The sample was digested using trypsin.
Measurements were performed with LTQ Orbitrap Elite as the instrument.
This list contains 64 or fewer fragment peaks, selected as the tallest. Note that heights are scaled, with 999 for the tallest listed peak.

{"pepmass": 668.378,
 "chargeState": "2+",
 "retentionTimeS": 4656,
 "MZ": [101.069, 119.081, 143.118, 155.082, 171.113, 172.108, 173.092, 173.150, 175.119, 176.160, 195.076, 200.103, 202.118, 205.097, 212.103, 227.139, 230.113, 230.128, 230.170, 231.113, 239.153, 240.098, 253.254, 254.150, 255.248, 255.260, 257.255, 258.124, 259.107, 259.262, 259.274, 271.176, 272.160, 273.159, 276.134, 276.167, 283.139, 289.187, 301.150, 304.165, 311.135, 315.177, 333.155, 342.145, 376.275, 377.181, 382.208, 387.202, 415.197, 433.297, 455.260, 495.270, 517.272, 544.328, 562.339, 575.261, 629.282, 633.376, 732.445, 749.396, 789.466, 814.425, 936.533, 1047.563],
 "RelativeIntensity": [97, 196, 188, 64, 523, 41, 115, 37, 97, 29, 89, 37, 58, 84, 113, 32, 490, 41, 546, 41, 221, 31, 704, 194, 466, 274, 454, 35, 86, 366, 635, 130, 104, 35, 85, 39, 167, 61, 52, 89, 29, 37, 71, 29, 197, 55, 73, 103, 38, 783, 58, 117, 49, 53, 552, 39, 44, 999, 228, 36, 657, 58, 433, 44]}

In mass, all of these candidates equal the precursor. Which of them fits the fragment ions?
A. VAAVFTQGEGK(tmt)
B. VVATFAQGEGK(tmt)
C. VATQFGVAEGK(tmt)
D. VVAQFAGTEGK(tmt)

Choice C, VATQFGVAEGK(tmt). In terms of matched b and y ions, the counts are 4 for A, 3 for B, 9 for C and 3 for D.

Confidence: very strong, 99%
Peak labels: [(143.118, "a2"), (155.082, "int(AT-H2O)"), (171.113, "b2"), (173.092, "int(AT)"), (202.118, "int(TQ-CO)"), (205.097, "int(FG)"), (212.103, "int(TQ-H2O)"), (230.113, "int(TQ)"), (230.170, "whole tag"), (254.150, "b3-H2O"), (272.160, "b3"), (276.134, "int(QF)"), (283.139, "int(ATQ-H2O)"), (301.150, "int(ATQ)"), (304.165, "int(FGV)"), (333.155, "int(QFG)"), (376.275, "y1"), (377.181, "int(TQF)"), (382.208, "b4-H2O"), (433.297, "y2"), (544.328, "y3-H2O"), (562.339, "y3"), (633.376, "y4"), (732.445, "y5"), (789.466, "y6"), (936.533, "y7"), (1047.563, "y8-NH3")]